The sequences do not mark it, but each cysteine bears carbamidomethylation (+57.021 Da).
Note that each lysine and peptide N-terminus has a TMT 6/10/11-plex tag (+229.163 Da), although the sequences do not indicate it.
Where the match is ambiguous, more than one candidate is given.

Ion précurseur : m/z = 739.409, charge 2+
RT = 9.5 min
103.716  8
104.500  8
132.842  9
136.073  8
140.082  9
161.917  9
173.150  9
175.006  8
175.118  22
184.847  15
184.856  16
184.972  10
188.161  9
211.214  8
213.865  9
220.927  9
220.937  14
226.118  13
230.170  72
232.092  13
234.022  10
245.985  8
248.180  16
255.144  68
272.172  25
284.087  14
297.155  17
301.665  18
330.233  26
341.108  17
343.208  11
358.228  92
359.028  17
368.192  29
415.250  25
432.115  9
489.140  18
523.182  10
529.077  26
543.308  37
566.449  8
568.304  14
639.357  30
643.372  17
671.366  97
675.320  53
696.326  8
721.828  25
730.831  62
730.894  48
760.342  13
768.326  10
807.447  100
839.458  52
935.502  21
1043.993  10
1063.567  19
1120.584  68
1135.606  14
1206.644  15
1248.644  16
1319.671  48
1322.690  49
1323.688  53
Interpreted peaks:
y1 +R 175.118
y2 +P 272.172
y3 +A 343.208
y6 +PQA 639.357
y8 +PA 807.447
y9 +Q 935.502
y11 +GA 1063.567
y12 +G 1120.584
b1 +Q 358.228
b2 +G 415.250
b4 +GA 543.308
b5 +Q 671.366
b7 +PA 839.458
b10 +PQA 1135.606
b11 +A 1206.644
y2-NH3 255.144
a1 330.233
a5 643.372
prec-NH3++ 730.894
int QP 226.118
int AQP 297.155
int AQPA 368.192
cleaved tag 230.170
ID: QGGAQPAPQAAPR (99%)
Formula: C60[13C]4H105N20[15N]O19 | Theoretical neutral mass: 1476.8000 Da | Intensity explained: 57% | Bond coverage: 8 of 12 | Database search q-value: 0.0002 | Protein: Flagellar export chaperone FliS (fliS, A0A6P1ZKD5) | Residues: 122-134 | Organism: Oceanidesulfovibrio marinus | Order not shown by the fragments: G3-A4, P6-A7, P8-A10

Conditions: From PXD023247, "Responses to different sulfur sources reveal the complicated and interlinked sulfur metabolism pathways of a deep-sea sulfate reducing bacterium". Species: Oceanidesulfovibrio marinus. Sample conditions: run type: fraction series; strain: CS1; material: cells. The digesting enzyme was trypsin. The mass spectrometer used was Q Exactive Plus, with HCD as the fragmentation method.